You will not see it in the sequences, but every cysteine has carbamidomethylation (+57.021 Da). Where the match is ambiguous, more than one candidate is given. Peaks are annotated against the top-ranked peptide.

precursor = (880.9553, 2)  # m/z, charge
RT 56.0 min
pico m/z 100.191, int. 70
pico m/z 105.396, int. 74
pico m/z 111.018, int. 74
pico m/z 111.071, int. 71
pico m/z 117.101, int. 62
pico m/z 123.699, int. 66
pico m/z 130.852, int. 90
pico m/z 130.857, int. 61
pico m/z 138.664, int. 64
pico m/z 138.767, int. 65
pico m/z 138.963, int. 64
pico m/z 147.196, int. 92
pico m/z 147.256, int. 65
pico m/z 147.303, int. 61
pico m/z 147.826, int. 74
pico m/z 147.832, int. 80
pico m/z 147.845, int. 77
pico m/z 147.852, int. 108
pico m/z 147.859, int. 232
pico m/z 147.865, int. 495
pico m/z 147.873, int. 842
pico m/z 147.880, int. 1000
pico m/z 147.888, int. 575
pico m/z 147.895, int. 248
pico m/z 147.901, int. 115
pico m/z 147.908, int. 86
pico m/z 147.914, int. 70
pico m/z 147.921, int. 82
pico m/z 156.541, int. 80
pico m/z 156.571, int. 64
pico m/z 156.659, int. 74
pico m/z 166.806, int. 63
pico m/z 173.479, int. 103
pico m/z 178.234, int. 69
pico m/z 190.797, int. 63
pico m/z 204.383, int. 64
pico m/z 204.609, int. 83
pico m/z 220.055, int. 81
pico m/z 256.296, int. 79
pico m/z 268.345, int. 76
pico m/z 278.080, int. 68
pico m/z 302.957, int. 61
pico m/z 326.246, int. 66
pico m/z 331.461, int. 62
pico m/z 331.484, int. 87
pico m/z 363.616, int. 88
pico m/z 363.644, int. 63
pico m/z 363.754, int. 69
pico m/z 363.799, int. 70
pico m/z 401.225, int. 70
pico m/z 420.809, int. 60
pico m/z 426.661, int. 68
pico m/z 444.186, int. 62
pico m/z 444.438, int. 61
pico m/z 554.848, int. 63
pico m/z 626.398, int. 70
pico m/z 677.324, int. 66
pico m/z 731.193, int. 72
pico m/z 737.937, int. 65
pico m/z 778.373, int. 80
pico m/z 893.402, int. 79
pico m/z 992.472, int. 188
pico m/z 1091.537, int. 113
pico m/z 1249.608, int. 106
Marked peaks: 677.324 (y6), 778.373 (y7), 893.402 (y8), 992.472 (y9), 1091.537 (y10), 1249.608 (y12), 326.246 (b3)
Assignment: LVLADGTVVDTGDDKSR (0.90)
Chemical formula: C73H125N21O29 | Theoretical neutral mass: 1759.8952 Da | Matched intensity: 9% | From protein: D-lactate dehydrogenase (cytochrome) (DVU_0253, Q72FG1) | Species: Nitratidesulfovibrio vulgaris | Precursor neutral mass: 1759.896 Da | Stretches of unproven order: L1-L3, A4-D5, G6-T7, G12-R17

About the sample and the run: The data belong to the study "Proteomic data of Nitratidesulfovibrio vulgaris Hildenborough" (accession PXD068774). Species of origin: Nitratidesulfovibrio vulgaris str. Hildenborough. Recorded for this sample: strain: Hildenborough DSM 644; material: whole cell pellet; treatment: no sulfamethoxazole; dose: 0 µM; medium: hydrogen, acetate, sulfate; time: day 31, late stationary phase; extract: tryptic digest of crude extract. Peptides were produced with trypsin as the protease. Instrument = Orbitrap Fusion; fragmentation = HCD.